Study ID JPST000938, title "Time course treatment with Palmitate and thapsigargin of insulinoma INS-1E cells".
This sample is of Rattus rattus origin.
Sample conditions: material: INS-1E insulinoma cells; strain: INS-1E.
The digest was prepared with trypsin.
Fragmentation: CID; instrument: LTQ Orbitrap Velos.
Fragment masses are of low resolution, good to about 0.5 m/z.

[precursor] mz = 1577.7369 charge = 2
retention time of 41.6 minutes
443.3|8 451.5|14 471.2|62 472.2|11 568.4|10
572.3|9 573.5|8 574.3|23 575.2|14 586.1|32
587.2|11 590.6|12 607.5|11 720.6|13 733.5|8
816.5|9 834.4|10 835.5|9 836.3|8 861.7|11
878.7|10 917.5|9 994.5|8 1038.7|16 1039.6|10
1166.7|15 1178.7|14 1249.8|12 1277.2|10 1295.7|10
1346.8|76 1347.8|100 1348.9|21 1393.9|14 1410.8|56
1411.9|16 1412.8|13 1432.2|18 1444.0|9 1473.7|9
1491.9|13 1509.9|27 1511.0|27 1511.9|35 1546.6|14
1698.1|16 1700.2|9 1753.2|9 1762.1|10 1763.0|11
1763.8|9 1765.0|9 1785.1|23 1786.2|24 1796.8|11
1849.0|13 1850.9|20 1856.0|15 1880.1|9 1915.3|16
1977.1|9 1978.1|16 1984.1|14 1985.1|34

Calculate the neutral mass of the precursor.
First m/z − 1.00728, then × 2: 3153.459 Da.

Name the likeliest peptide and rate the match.
[Acetyl]-ADEIDFTTGDAGASSTYPM[Oxidation]QC[Carbamidomethyl]SALRK[iTRAQ8plex]
Reliability: confident, 99%

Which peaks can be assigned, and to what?
ion	m/z
b4	471.2
y9	1410.8
b5	586.1
y9 M+1	1411.9
y6	1038.7
y7	1166.7
y1	451.5
b11	1178.7
y13	1849.0
y3	720.6
y5-NH3	861.7
b5 M+1	587.2
y12 M+1	1763.0
y2	607.5
b4 M+1	472.2
y5	878.7
b7	834.4
y12	1762.1
b5-H2O	568.4
y8-H2O	1295.7
y6 M+1	1039.6
y15	1977.1
b8-H2O	917.5
b7-H2O	816.5
a4	443.3
b6	733.5

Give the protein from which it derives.
Eukaryotic translation initiation factor 5A (Eif5a2, G3V7J7, Rattus norvegicus), residues 2 to 27.

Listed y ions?
y1, y2, y3, y5, y6, y7, y9, y12, y13 and y15.